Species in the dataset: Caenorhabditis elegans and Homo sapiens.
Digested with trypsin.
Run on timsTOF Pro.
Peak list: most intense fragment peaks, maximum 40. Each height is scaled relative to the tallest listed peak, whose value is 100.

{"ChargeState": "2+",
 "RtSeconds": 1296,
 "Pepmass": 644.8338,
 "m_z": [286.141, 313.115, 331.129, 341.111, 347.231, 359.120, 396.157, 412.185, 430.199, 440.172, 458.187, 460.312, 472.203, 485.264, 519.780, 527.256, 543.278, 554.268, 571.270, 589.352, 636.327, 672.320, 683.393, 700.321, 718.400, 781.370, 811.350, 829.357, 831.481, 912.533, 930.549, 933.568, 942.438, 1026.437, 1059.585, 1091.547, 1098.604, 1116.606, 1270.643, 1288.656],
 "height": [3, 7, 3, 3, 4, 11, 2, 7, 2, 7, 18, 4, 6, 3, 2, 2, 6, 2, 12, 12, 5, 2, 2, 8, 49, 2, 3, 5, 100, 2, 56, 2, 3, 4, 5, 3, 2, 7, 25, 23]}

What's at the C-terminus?
It is lysine (K).

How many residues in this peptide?
Residue count: 12.

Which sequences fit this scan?
GDGEVLEEIVTK
Assignment confidence: very high

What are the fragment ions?
  286.141 internal-GEV
  341.111 b4-H2O
  347.231 y3
  359.120 b4
  440.172 b5-H2O
  458.187 b5
  460.312 y4
  543.278 a6
  571.270 b6
  589.352 y5
  636.327 p-NH3(2+)
  672.320 a7
  700.321 b7
  718.400 y6
  811.350 b8-H2O
  829.357 b8
  831.481 y7
  912.533 y8-H2O
  930.549 y8
  942.438 b9
  1059.585 y9
  1098.604 y10-H2O
  1116.606 y10
  1288.656 p